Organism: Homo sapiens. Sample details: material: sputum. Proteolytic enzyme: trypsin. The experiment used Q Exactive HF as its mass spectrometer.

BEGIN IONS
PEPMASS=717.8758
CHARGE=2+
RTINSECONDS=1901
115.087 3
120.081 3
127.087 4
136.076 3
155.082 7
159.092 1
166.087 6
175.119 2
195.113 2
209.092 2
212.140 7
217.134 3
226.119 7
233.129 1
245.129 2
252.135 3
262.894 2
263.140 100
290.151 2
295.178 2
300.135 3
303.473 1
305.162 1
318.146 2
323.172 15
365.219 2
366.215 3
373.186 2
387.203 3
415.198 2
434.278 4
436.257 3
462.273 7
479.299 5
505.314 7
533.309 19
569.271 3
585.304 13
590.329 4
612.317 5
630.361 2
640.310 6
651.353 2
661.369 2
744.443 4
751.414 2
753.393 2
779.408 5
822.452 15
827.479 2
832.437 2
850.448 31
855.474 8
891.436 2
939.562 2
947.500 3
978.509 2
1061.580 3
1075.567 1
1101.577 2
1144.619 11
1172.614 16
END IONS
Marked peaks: 166.087: y1 +F | 263.140: y2 +P | 585.304: y5 +PPQ | 155.082: b2 +GP | 318.146: b3 +Y | 415.198: b4 +P | 569.271: b6 +PG | 779.408: b8 +PL | 850.448: b9 +A | 947.500: b10 +P | 1172.614: b12 +PQ | 245.129: y2-H2O | 373.186: y3-H2O | 300.135: b3-H2O | 832.437: b9-H2O | 127.087: a2 | 290.151: a3 | 387.203: a4 | 751.414: a8 | 822.452: a9 | 1144.619: a12 | 195.113: PP internal | 226.119: PQ internal | 252.135: PPG internal | 323.172: PPQ internal | 365.219: PGPL internal | 436.257: PGPLA internal | 462.273: PPGPL internal | 533.309: PPGPLA internal | 120.081: imm. F | 136.076: imm. Y
Proposed sequence: GPYPPGPLAPPQPF - near certain
Elemental formula: C71H99N15O17
Intensity explained: 76%
Bond coverage: 9 of 13
Peptide ends: one end was not made by the enzyme
Stretches of unproven order: G1-P2, P5-G6, P7-L8, P11-Q12